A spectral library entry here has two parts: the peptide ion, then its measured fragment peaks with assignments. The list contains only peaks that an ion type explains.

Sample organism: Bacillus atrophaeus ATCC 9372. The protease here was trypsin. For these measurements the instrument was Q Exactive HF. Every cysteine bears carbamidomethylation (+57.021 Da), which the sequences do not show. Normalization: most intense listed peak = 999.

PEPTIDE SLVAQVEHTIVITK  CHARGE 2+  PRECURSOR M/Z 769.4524
110.071 <174> "immonium H"
129.102 <392> "y1-18"
130.086 <209> "y1-17"
143.117 <65> "int(VA-28)"
147.112 <409> "y1"
171.113 <83> "int(VA)"
173.128 <611> "a2"
200.102 <100> "int(AQ)"
201.123 <999> "b2"
229.118 <96> "int(VE)"
230.150 <144> "y2-18"
248.160 <584> "y2"
299.170 <151> "int(VAQ)"
300.191 <563> "b3"
361.243 <199> "y3"
371.228 <229> "b4"
460.313 <141> "y4"
499.287 <96> "b5"
575.828 <203> "y10-17^2"
598.346 <93> "b6"
619.857 <261> "y11^2"
669.389 <220> "y12^2"
674.447 <88> "y6"
811.496 <256> "y7"
922.529 <75> "y8-18"
940.544 <375> "y8"
965.491 <186> "b9"
1039.621 <364> "y9"
1060.558 <130> "b10-18"
1078.574 <236> "b10"
1149.644 <106> "y10-18"
1167.662 <200> "y10"
1177.653 <376> "b11"
1238.728 <293> "y11"
1290.723 <186> "b12"
1337.763 <115> "y12"
How sure: confident

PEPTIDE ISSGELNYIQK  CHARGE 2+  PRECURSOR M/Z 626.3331
101.071 <184> "immonium Q"
129.102 <872> "y1-18"
130.086 <170> "y1-17"
136.075 <316> "immonium Y"
147.113 <541> "y1"
173.128 <868> "a2"
183.112 <247> "b2-18"
201.123 <708> "b2"
228.135 <162> "int(LN)"
258.144 <309> "y2-17"
275.171 <286> "y2"
388.254 <481> "y3"
391.197 <187> "int(LNY)"
551.314 <289> "y4"
665.358 <712> "y5"
778.444 <705> "y6"
964.506 <600> "y8"
1051.538 <999> "y9"
1138.570 <664> "y10"
How sure: confident

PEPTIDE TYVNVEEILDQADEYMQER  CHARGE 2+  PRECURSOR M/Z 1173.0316
175.118 <159> "y1"
186.123 <83> "int(VN-28)"
214.118 <244> "int(VN)"
229.117 <34> "int(VE)"
237.123 <354> "a2"
259.091 <42> "int(EE)"
265.117 <462> "b2"
304.160 <120> "y2"
313.186 <56> "int(VNV)"
343.159 <71> "int(NVE)"
346.173 <54> "b3-18"
358.160 <40> "int(VEE)"
364.186 <129> "b3"
372.176 <32> "int(EEI)"
377.183 <72> "int(YVN)"
415.194 <30> "y3-17"
432.218 <198> "y3"
460.217 <112> "b4-18"
461.201 <70> "b4-17"
472.200 <113> "int(NVEE)"
476.247 <33> "int(YVNV)"
478.228 <220> "b4"
549.305 <70> "a5"
559.288 <88> "b5-18"
560.272 <122> "b5-17"
563.259 <245> "y4"
577.297 <227> "b5"
688.321 <62> "b6-18"
689.313 <88> "b6-17"
706.338 <80> "b6"
726.324 <259> "y5"
817.373 <91> "b7-18"
818.359 <114> "b7-17"
835.380 <127> "b7"
837.355 <39> "y6-18"
855.364 <346> "y6"
930.451 <78> "b8-18"
931.440 <80> "b8-17"
948.467 <121> "b8"
970.391 <344> "y7"
1041.426 <376> "y8"
1044.519 <30> "b9-17"
1151.466 <60> "y9-18"
1152.455 <160> "y9-17"
1169.488 <459> "y9"
1267.489 <49> "y10-17"
1284.512 <911> "y10"
1379.587 <32> "y11-18"
1380.572 <46> "y11-17"
1397.596 <999> "y11"
1510.682 <361> "y12"
1621.714 <66> "y13-18"
1622.717 <76> "y13-18+i"
1639.724 <338> "y13"
1750.753 <98> "y14-18"
1768.769 <549> "y14"
1867.840 <131> "y15"
1981.883 <110> "y16"
How sure: confident

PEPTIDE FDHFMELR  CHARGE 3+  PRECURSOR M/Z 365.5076
86.097 <285> "immonium L/I"
104.053 <56> "immonium M"
110.071 <172> "immonium H"
120.081 <999> "immonium F"
158.092 <53> "y1-17"
175.119 <148> "y1"
225.098 <99> "int(DH-28)"
253.093 <277> "int(DH)"
265.115 <52> "b4-18^2"
288.203 <210> "y2"
382.151 <47> "b3-18"
400.160 <139> "b3"
416.709 <49> "y6^2"
417.248 <103> "y3"
474.222 <68> "y7^2"
548.287 <155> "y4"
695.356 <283> "y5"
How sure: confident